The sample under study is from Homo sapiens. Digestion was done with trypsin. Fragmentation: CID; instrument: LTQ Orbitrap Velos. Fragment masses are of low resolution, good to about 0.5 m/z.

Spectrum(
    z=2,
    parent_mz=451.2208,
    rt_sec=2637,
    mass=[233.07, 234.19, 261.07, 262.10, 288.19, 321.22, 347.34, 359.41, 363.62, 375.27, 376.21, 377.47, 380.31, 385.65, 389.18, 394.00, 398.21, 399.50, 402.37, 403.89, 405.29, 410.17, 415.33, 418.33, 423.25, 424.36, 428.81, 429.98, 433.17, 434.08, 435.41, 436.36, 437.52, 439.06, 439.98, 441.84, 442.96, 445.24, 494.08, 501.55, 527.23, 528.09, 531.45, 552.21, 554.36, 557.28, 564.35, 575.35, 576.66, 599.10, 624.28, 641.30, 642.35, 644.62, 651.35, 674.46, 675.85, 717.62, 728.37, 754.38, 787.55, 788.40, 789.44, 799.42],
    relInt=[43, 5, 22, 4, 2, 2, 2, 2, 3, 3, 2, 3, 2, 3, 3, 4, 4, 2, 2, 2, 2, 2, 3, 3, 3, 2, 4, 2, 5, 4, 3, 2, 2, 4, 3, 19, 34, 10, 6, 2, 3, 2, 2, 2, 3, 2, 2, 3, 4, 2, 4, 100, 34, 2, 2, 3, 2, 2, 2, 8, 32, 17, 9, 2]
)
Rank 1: LFNEHIE
Match confidence: 98%
Molecular formula: C41H60N10O13 | Precursor mass error: -7.9 ppm | Backbone bonds with an ion: 5 of 6 | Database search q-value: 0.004 | From protein: Transcription elongation regulator 1 (TCERG1, O14776) | Organism: Homo sapiens | Measured neutral mass: 900.427 Da | Peptide ends: one end was not made by the enzyme
Fragment assignments: 641.30 -> y5 | 233.07 -> a2 | 642.35 -> y5 M+1 | 261.07 -> y2 or b2 | 788.40 -> y6 | 789.44 -> y6 M+1 | 754.38 -> b6 | 398.21 -> y3 | 527.23 -> y4 | 375.27 -> b3